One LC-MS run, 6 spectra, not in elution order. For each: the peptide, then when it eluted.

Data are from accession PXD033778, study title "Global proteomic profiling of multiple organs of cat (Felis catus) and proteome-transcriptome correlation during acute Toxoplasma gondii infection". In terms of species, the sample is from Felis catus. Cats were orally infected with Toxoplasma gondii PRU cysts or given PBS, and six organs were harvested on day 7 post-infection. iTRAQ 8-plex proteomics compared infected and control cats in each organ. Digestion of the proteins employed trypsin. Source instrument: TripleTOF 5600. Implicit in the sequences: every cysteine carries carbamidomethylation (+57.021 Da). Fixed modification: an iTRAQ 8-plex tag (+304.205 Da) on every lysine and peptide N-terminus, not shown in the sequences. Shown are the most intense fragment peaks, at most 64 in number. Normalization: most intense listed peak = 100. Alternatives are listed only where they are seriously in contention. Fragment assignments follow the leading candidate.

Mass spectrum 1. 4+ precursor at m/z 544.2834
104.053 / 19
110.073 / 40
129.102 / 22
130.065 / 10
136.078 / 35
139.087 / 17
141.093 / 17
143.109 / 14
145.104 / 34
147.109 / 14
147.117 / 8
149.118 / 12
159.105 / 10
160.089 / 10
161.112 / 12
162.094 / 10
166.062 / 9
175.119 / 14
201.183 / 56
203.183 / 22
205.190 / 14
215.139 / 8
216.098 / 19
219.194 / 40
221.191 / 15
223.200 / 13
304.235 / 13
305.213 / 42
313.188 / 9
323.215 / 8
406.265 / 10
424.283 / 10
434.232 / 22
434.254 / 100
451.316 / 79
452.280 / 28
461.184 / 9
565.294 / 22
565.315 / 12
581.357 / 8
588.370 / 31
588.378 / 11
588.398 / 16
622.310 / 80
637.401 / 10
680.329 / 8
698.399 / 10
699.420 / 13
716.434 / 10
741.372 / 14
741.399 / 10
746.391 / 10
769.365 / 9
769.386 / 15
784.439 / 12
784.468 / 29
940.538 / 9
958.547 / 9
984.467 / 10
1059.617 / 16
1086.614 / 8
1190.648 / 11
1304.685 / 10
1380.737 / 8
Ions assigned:
mz,ion
451.316,y1 +K
588.378,y2 +H
716.434,y3 +Q
958.547,y5 +EI
1059.617,y6 +T
1190.648,y7 +M
1304.685,y8 +N
434.254,b1 +E
565.294,b2 +M
622.310,b3 +G
769.386,b4 +F
984.467,b6 +TN
699.420,y3-NH3
940.538,y5-H2O
406.265,a1
104.053,Imm-M
110.073,Imm-H
305.213,whole tag
Plausible peptides:
1. EMGFTNMTEIQHK | 99%
Eluted at 26.3 min

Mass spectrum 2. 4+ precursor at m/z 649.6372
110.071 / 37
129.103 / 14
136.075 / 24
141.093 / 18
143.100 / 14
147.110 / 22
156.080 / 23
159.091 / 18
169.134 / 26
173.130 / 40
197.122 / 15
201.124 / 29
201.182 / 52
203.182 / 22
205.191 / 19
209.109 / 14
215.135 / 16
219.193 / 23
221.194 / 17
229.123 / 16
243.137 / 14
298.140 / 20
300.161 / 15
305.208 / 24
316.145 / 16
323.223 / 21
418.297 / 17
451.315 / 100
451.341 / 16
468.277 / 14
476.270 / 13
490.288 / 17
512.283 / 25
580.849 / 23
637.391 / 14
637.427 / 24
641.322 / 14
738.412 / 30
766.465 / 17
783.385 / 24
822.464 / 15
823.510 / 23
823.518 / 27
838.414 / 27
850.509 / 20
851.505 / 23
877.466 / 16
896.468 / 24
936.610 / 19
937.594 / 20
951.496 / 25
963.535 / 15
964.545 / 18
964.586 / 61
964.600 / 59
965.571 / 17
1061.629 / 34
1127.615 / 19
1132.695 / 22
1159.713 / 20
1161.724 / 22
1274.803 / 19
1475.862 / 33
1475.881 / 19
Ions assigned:
mz,ion
451.315,y1 +K
637.427,y3 +SV
766.465,y4 +E
738.412,b3 +RYN
851.505,b4 +I
964.586,b5 +I
1061.629,b6 +P
580.849,b7²⁺ +V
637.391,b8²⁺ +L
1475.862,b10 +SD
823.510,a4
136.075,Imm-Y
Plausible peptides:
1. RYNIIPVLSDILQESVK | 99%
Eluted at 43.8 min

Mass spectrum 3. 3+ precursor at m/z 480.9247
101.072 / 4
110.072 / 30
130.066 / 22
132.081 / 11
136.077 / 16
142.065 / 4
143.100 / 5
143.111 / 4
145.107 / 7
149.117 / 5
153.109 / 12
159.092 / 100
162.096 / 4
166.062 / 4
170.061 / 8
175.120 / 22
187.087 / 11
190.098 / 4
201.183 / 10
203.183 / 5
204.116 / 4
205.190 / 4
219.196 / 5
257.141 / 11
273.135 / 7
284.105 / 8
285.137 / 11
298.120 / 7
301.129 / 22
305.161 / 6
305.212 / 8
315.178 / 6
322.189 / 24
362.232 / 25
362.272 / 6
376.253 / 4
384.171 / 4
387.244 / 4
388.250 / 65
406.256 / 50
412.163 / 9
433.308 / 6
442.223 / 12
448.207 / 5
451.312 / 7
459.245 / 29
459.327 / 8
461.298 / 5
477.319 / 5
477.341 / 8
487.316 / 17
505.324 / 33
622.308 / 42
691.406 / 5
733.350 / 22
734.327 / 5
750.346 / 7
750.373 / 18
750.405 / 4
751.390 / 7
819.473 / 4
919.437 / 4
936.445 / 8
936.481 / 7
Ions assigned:
mz,ion
175.120,y1 +R
322.189,y2 +F
459.245,y3 +H
622.308,y4 +Y
750.373,y5 +Q
936.445,y6 +W
406.256,b1 +T
505.324,b2 +V
691.406,b3 +W
819.473,b4 +Q
305.161,y2-NH3
442.223,y3-NH3
733.350,y5-NH3
919.437,y6-NH3
487.316,b2-H2O
477.341,a2
273.135,int. YH-CO
301.129,int. YH
101.072,Imm-Q
110.072,Imm-H
136.077,Imm-Y
159.092,Imm-W
305.212,whole tag
Plausible peptides:
1. TVWQYHFR | 99%
Eluted at 26.3 min

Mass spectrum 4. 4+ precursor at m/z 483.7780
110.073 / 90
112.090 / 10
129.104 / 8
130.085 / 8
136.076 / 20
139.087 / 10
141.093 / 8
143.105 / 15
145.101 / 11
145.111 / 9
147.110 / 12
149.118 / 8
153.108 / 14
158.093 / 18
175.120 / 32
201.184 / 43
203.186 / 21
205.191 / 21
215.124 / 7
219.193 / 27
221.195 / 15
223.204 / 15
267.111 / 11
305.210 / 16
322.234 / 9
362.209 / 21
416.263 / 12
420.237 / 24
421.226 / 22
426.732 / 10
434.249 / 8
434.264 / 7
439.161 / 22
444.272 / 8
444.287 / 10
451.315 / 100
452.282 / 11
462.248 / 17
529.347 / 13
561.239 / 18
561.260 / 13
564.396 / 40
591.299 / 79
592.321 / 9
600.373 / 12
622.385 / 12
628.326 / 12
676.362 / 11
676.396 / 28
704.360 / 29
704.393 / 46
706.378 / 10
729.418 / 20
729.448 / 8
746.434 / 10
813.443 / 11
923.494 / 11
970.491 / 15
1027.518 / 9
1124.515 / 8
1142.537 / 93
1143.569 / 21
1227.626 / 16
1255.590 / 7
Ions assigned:
mz,ion
451.315,y1 +K
564.396,y2 +L
420.237,b1 +D
591.299,b3 +GN
704.393,b4 +L
421.226,b5²⁺ +H
970.491,b6 +E
1027.518,b7 +G
1142.537,b8 +D
628.326,b9²⁺ +I
1124.515,b8-H2O
676.396,a4
267.111,int. HE
110.073,Imm-H
305.210,whole tag
Plausible peptides:
1. DGNLHEGDIILK | 99%
Eluted at 24.3 min

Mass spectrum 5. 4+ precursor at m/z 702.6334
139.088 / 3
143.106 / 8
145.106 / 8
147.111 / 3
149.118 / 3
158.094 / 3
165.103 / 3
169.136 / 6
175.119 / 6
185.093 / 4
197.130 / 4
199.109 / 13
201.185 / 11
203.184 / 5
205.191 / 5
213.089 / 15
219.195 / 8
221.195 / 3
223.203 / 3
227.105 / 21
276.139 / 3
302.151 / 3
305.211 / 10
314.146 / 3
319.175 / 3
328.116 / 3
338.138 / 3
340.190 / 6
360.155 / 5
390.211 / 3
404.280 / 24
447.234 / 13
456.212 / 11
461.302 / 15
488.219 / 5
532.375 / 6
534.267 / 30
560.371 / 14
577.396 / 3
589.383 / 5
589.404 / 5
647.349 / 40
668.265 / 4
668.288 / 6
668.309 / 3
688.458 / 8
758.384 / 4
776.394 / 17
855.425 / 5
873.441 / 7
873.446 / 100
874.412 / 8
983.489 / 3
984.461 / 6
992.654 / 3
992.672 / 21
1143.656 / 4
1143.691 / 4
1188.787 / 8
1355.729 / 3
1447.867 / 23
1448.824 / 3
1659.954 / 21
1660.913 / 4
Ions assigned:
mz,ion
175.119,y1 +R
319.175,y3 +GS
390.211,y4 +A
447.234,y5 +G
534.267,y6 +S
647.349,y7 +L
776.394,y8 +E
873.441,y9 +P
404.280,b1 +V
461.302,b2 +G
560.371,b3 +V
992.672,b4 +K
1188.787,b6 +PV
1447.867,b9 +GSD
1659.954,b11 +PD
158.094,y1-NH3
302.151,y3-NH3
758.384,y8-H2O
855.425,y9-H2O
983.489,y10-H2O
984.461,y10-NH3
532.375,a3
185.093,int. DP-CO
197.130,int. PV
199.109,int. PE-CO
213.089,int. DP
227.105,int. PE
328.116,int. DPD
360.155,int. PDF
456.212,int. PVGSD
305.211,whole tag
Plausible peptides:
1. VGVKPVGSDPDFQPELSGAGSR | 99%
Eluted at 26.1 min

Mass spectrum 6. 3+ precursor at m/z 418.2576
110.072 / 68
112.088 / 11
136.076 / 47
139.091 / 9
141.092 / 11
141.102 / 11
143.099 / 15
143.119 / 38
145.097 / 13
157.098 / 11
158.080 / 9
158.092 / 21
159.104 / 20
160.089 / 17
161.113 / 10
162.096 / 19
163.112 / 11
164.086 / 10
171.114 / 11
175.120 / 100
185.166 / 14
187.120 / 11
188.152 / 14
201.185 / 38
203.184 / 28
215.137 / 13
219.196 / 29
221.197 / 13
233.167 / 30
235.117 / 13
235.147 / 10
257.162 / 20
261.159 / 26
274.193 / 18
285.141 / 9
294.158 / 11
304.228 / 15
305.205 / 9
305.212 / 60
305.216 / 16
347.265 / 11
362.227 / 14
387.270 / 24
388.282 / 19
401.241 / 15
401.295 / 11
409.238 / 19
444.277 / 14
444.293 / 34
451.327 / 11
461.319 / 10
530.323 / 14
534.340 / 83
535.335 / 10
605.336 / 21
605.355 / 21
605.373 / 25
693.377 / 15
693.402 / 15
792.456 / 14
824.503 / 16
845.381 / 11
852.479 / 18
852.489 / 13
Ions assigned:
mz,ion
175.120,y1 +R
530.323,y4 +EIL
693.402,y5 +Y
792.456,y6 +V
461.319,b1 +R
362.227,b3²⁺ +VY
852.489,b4 +E
158.092,y1-NH3
112.088,Imm-R-NH3
136.076,Imm-Y
305.212,whole tag
Plausible peptides:
1. RVYEILR | 98%
Eluted at 24.2 min